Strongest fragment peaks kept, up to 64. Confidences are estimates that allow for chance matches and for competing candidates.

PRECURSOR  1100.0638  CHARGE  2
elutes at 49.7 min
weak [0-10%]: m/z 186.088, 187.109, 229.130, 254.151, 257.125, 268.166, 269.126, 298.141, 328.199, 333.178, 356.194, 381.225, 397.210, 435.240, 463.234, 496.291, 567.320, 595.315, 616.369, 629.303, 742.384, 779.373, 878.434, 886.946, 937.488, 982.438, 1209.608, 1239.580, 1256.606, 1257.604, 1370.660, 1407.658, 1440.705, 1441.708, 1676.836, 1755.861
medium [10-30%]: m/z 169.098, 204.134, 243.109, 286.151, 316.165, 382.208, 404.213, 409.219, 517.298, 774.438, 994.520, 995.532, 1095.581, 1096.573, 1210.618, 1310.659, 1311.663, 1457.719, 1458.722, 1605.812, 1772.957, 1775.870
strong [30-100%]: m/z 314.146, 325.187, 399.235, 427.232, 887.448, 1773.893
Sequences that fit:
#1 AGGAGIPAFFTNTGYGTVIAEGK: 0.99
Formula: C100H151N25O31
Calculated monoisotopic mass: 2198.1008 Da
Precursor mass error: +5.6 ppm
Observed mass: 2198.113 Da
Order not shown by the fragments: A1-G3, P7-A8, G16-T17, G22-K23
Ions assigned:
* 186.088 = b3
* 187.109 = y2-NH3
* 204.134 = y2
* 229.130 = a4
* 243.109 = int. GGAG
* 257.125 = b4
* 268.166 = int. GIP
* 286.151 = a5
* 314.146 = b5
* 316.165 = int. PAF
* 333.178 = y3
* 399.235 = a6
* 404.213 = y4
* 409.219 = b6-H2O
* 427.232 = b6
* 463.234 = int. PAFF
* 517.298 = y5
* 595.315 = b8
* 616.369 = y6
* 742.384 = b9
* 774.438 = y8
* 878.434 = y17-NH3^2+
* 886.946 = y17^2+
* 937.488 = y9
* 994.520 = y10
* 995.532 = y10 iso1
* 1095.581 = y11
* 1209.608 = y12
* 1310.659 = y13
* 1407.658 = b15-H2O
* 1440.705 = y14-NH3
* 1441.708 = y14-NH3 iso1
* 1457.719 = y14
* 1458.722 = y14 iso1
* 1755.861 = y17-NH3

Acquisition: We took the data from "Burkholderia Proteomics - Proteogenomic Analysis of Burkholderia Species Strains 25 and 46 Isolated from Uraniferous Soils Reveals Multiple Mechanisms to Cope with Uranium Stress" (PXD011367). This sample is of Burkholderia sp. H5.7(2011) origin. Experimental condition: strain: SRS-46; genome: SAMN08567954; material: cells; treatment: untreated (no uranium); dose: 0 µM uranium; time: 1 day; medium: 4 M medium with 0.04% yeast extract. Protein cleavage by trypsin. The data come from Q Exactive.